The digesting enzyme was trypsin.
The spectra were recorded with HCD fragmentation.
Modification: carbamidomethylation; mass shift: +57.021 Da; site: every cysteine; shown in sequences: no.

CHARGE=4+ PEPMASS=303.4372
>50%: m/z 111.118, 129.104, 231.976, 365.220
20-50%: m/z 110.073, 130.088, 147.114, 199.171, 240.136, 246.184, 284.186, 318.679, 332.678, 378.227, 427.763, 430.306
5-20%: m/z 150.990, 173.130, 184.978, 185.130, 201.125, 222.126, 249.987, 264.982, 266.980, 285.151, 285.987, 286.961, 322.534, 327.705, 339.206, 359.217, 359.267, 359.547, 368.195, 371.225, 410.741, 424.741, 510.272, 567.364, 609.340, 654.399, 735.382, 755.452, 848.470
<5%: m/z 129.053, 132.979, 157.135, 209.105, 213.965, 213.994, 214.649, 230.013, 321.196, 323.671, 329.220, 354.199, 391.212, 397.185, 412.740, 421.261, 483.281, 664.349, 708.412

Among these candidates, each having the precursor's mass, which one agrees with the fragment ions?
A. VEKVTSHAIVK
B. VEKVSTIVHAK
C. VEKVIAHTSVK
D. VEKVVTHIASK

A; VEKVTSHAIVK. In terms of matched b and y ions, the counts are 14 for A, 7 for B, 7 for C and 5 for D.

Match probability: 0.99
Peaks accounted for: 147.114 [y1]; 246.184 [y2]; 359.267 [y3]; 430.306 [y4]; 567.364 [y5]; 284.186 [y5^2+]; 654.399 [y6]; 327.705 [y6^2+]; 755.452 [y7]; 378.227 [y7^2+]; 427.763 [y8^2+]; 371.225 [y10^3+]; 391.212 [b7^2+]; 483.281 [b9^2+]; 129.104 [y1-H2O]; 130.088 [y1-NH3]; 339.206 [b3-H2O]; 201.125 [a2]; 329.220 [a3]; 397.185 [internal TSHA]; 421.261 [internal HAIV]; 110.073 [imm. H]